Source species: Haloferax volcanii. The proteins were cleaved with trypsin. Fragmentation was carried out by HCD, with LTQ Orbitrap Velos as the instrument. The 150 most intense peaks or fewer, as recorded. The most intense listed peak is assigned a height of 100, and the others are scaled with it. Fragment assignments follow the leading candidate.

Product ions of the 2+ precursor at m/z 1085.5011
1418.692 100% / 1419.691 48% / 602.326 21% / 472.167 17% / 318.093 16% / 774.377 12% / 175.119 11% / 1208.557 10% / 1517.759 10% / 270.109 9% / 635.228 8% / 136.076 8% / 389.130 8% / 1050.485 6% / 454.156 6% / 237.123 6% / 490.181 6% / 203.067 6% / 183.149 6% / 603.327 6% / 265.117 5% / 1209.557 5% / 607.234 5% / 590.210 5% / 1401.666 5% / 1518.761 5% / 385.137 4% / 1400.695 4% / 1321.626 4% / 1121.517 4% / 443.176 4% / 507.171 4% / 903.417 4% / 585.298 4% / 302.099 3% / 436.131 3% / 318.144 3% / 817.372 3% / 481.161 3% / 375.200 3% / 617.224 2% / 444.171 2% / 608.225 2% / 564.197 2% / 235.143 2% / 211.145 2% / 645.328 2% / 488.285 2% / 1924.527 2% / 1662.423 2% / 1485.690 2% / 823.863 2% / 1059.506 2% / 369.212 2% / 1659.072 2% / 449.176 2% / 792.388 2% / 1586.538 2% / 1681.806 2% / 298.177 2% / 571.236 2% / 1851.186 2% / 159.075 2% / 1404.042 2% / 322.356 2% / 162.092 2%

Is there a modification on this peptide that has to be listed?
No, there is none to report.

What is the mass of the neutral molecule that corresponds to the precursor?
The expression (m/z − 1.00728) × 2 evaluates to 2168.988 Da.

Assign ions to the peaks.
y1 +R (175.119), y3 +AE (375.200), y4 +I (488.285), y5 +N (602.326), y7 +GD (774.377), y8 +E (903.417), y9 +F (1050.485), y10 +A (1121.517), y11 +S (1208.557), y13 +PI (1418.692), y14 +V (1517.759), b2 +SD (203.067), b3 +D (318.093), b4 +A (389.130), b5 +T (490.181), y5-NH3 (585.298), y13-NH3 (1401.666), b5-H2O (472.167), b6-H2O (635.228), SA internal (159.075), PI-CO internal (183.149), PI internal (211.145), TY-CO internal (237.123), TY internal (265.117), PIS internal (298.177), DDA internal (302.099), PISA internal (369.212), PISAFE internal (645.328), Imm-Y (136.076), y5 iso1 (603.327), y11 iso1 (1209.557), y13 iso1 (1419.691), y14 iso1 (1518.761)

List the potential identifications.
SDDATYVPISAFEGDNIAER
Est. probability: 99%

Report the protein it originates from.
Elongation factor 1-alpha (tuf, A0A6C0USX6), residues 175 to 194; it is shared, with other genes numbering 1.

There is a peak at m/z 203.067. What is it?
m/z 203.067, ion b2, the first 2 residues (SD), charge 1+.

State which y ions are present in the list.
y1, y3, y4, y5, y7, y8, y9, y10, y11, y13 and y14.

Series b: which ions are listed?
b2, b3, b4 and b5.